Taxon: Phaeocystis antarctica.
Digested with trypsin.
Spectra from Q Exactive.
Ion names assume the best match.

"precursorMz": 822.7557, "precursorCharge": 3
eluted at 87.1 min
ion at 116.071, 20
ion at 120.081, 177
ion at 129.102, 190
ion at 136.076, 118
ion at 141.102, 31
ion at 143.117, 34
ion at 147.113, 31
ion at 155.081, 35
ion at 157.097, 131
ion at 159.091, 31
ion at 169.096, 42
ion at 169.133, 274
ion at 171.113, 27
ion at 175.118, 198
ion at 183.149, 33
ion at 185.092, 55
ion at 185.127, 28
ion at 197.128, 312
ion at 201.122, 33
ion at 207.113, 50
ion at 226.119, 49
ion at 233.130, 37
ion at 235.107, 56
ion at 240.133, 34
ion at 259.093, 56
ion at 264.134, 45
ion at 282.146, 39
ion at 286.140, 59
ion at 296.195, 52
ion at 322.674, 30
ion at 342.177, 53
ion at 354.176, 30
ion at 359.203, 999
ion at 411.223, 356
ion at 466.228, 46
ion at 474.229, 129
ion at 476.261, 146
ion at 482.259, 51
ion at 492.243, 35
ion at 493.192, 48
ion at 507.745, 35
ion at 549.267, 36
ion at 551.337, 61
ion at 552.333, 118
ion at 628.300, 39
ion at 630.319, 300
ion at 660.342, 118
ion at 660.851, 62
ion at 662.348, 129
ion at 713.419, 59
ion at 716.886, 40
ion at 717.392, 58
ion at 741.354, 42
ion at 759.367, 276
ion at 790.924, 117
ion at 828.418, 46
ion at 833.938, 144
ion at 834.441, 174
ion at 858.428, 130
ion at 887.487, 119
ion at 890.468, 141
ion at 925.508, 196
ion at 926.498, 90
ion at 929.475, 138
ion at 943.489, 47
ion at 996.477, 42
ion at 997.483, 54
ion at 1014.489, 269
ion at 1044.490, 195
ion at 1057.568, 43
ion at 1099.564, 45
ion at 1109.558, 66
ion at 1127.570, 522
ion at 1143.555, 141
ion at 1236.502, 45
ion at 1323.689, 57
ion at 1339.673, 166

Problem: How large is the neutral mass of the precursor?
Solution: 2465.245 Da, calculated as (m/z − 1.00728) × 3.

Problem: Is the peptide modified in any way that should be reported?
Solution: Modifications to report: none.

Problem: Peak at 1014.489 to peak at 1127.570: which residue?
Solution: The step is 113.081; leucine or isoleucine (L/I) has residue mass 113.084 and matches it.

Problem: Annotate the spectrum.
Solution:
| m/z | ion |
|---|---|
| 175.12 | y1 +R |
| 359.20 | y3 +PS |
| 474.23 | y4 +D |
| 630.32 | y6 +GV |
| 759.37 | y7 +E |
| 858.43 | y8 +V |
| 929.48 | y9 +A |
| 1044.49 | y10 +D |
| 1143.56 | y11 +V |
| 1339.67 | y13 +PV |
| 185.09 | b2 +SP |
| 282.15 | b3 +P |
| 466.23 | b5 +PS |
| 660.34 | b7 +PP |
| 828.42 | b9 +PA |
| 1014.49 | b11 +EG |
| 1127.57 | b12 +L |
| 1323.69 | b14 +PV |
| 342.18 | y3-NH3 |
| 741.35 | y7-H2O |
| 943.49 | y19-H2O^2 |
| 264.13 | b3-H2O |
| 996.48 | b11-H2O |
| 1109.56 | b12-H2O |
| 157.10 | a2 |
| 141.10 | PA-CO internal |
| 143.12 | GL-CO internal |
| 169.10 | PA internal |
| 169.13 | PV-CO internal |
| 171.11 | GL internal |
| 197.13 | PV internal |
| 286.14 | VDA internal |
| 296.20 | PVV internal |
| 411.22 | PVVD internal |
| 482.26 | PVVDA internal |
| 492.24 | PPPAE internal |
| 549.27 | PPPAEG internal |

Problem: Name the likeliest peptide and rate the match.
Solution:
* SPPPSPPPAEGLPVVDAVEGVDPSR (confidence 99%)

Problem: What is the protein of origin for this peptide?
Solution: Uncharacterized protein (PANT1444_LOCUS21155, A0A7S0I5I1), residues 301 to 325.

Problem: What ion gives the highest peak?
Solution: You are looking at y3 at m/z 359.203, which corresponds to the last 3 residues (PSR), charge 1+.